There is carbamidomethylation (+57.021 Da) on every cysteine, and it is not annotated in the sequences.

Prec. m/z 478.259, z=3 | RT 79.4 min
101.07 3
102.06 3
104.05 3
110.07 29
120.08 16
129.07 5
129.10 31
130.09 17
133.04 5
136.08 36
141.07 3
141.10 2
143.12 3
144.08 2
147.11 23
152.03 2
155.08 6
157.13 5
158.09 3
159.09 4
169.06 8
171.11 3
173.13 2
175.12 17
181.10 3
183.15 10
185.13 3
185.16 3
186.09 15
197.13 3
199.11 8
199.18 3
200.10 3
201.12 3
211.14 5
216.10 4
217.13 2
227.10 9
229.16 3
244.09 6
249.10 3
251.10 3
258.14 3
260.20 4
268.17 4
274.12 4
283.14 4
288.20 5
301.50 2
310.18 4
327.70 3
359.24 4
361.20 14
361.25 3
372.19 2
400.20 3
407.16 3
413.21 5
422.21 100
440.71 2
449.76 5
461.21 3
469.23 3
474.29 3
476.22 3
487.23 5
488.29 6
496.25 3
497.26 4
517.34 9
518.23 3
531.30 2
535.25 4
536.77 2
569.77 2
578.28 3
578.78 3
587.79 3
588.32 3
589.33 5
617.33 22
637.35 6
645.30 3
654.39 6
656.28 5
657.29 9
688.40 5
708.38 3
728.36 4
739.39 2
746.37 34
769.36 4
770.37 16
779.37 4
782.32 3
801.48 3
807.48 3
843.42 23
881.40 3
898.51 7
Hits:
- KNEYPFHGVTIK (98%)
PTMs: none
Elemental formula: C67H101N17O18
Calculated monoisotopic mass: 1431.7510 Da
Backbone bonds with an ion: 8 of 11
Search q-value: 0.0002
Species: Gallus gallus
Observed mass: 1431.755 Da
What each peak is: 102.06 Imm-E, 110.07 Imm-H, 120.08 Imm-F, 129.10 y1-H2O+, 130.09 y1-NH3+, 136.08 Imm-Y, 147.11 y1+, 258.14 GVT internal, 260.20 y2+, 327.70 y6++, 361.25 y3+, 372.19 b3+, 407.16 NEY internal, 449.76 y8++, 487.23 b8++, 517.34 y5+, 518.23 b4-NH3+, 531.30 y9++, 535.25 b4+, 536.77 b9++, 578.28 b10-H2O++, 578.78 b10-H2O++ iso1, 654.39 y6+, 779.37 b6+, 898.51 y8+

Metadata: Recorded for this sample: organism: Gallus gallus; fraction: high-pH fraction 7. Digestion: trypsin. Tandem mass spectra were obtained on Q Exactive by means of HCD fragmentation.